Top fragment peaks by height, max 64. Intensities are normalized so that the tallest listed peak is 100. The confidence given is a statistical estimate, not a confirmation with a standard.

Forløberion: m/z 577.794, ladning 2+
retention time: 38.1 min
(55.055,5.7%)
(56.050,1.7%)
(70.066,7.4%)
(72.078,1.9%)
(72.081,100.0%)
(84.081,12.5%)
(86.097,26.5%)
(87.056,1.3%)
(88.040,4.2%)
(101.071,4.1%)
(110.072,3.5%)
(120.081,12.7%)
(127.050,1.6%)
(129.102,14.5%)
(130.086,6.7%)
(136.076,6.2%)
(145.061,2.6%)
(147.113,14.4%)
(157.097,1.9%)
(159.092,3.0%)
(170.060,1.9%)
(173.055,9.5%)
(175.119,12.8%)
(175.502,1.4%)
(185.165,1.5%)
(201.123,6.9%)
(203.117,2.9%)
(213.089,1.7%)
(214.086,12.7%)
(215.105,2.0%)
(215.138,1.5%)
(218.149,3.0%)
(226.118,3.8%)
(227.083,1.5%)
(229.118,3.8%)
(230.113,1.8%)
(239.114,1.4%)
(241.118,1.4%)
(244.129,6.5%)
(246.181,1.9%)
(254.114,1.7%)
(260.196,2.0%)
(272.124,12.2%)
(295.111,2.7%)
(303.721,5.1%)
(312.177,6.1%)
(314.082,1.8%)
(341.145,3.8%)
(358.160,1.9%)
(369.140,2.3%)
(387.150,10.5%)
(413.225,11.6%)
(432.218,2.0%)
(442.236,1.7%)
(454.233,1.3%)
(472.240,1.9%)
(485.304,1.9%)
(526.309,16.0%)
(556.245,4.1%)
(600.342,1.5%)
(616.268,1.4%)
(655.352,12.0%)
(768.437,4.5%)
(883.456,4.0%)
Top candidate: DGVDLELTHR
Probability: 99%
Mods: none; Elemental formula: C48H79N15O18; Calculated mass: 1153.5728 Da; Explained intensity: 66%; Neutral mass: 1153.573 Da
Ions assigned: 72.081 is immonium V; 86.097 is immonium L/I; 88.040 is a1; 110.072 is immonium H; 129.102 is int GV-28; 145.061 is a2; 157.097 is int GV; 173.055 is b2; 175.119 is y1; 201.123 is int DL-28; 215.105 is int VD; 215.138 is int LT; 229.118 is int DL; 239.114 is int TH; 244.129 is a3; 254.114 is b3-18; 272.124 is b3; 312.177 is y2; 358.160 is int DLE; 369.140 is b4-18; 387.150 is b4; 413.225 is y3; 442.236 is y7^2+; 526.309 is y4; 655.352 is y5; 768.437 is y6; 883.456 is y7

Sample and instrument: Source species: Fructobacillus tropaeoli. Sample details: strain: CRL 2034; material: cell-free extract; medium: MRSf; time: 24 h growth; extract: size-exclusion chromatography selenium peak fraction, trypsin digest. The proteins had been digested by trypsin. Fragmentation: HCD; instrument: Q Exactive HF.